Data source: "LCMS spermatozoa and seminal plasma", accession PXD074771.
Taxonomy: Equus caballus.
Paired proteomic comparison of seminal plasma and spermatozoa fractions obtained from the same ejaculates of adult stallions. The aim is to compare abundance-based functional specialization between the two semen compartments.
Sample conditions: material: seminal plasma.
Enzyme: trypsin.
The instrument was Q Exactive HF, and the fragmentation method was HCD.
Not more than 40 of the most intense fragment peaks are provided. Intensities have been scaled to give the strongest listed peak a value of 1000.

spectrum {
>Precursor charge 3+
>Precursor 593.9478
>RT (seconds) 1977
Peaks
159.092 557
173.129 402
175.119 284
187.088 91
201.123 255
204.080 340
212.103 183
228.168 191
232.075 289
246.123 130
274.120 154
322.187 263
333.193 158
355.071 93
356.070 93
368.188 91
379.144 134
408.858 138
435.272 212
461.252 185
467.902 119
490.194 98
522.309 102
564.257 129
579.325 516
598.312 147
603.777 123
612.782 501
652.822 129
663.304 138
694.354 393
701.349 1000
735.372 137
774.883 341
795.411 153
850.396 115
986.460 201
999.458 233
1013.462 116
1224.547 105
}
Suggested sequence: C(cam)AFPFVYRGQTYDR (prob. 90%)
Elemental formula: C81H114N22O22S; Calculated mass: 1778.8199 Da; Matched intensity: 29%; Bonds covered: 4 of 13; Neutral mass: 1778.822 Da; Stretches of unproven order: C1-A2, F5-D13
Peak annotations: 175.119: y1 | 204.080: a2 | 232.075: b2 | 379.144: b3 | 467.902: y11 3+ | 652.822: y10 2+ | 701.349: y11 2+ | 774.883: y12 2+